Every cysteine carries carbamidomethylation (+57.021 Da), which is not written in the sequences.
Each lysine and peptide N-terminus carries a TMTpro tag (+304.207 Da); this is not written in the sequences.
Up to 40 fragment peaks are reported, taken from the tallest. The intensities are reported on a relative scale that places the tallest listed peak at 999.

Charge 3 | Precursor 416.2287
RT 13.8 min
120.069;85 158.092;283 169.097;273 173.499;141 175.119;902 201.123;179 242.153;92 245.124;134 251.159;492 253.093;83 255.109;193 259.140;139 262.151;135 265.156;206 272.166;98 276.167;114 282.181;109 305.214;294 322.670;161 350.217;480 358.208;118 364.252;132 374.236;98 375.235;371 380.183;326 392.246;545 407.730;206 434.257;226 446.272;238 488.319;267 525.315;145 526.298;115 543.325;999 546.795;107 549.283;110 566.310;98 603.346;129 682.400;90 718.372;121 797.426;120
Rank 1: SHDDIVTR
Confidence: near certain, 99%
Competing matches: nothing close
Mods: only the fixed ones
Molecular formula: C46[13C]7H88N14[15N]2O18
Theoretical neutral mass: 1245.6638 Da
Precursor error: +0.4 ppm
Matched intensity: 48%
From protein: Histone acetyltransferase KAT5 (Kat5, Q99MK2)
Observed mass: 1245.664 Da
Order taken from the database: none
Peak annotations:
- 158.092: y1-NH3
- 175.119: y1
- 201.123: int VT
- 253.093: int HD
- 259.140: y2-NH3
- 265.156: b2^2
- 276.167: y2
- 305.214: cleaved tag
- 322.670: b3^2
- 358.208: y3-NH3
- 364.252: a1
- 375.235: y3
- 380.183: b4^2
- 392.246: b1
- 488.319: y4
- 603.346: y5
- 718.372: y6

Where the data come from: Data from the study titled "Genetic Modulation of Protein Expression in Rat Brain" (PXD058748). This sample is of Rattus norvegicus origin. The sample: material: whole brain. Enzyme used for proteolysis: trypsin. For these measurements the instrument was Orbitrap Fusion and fragmentation was done by HCD.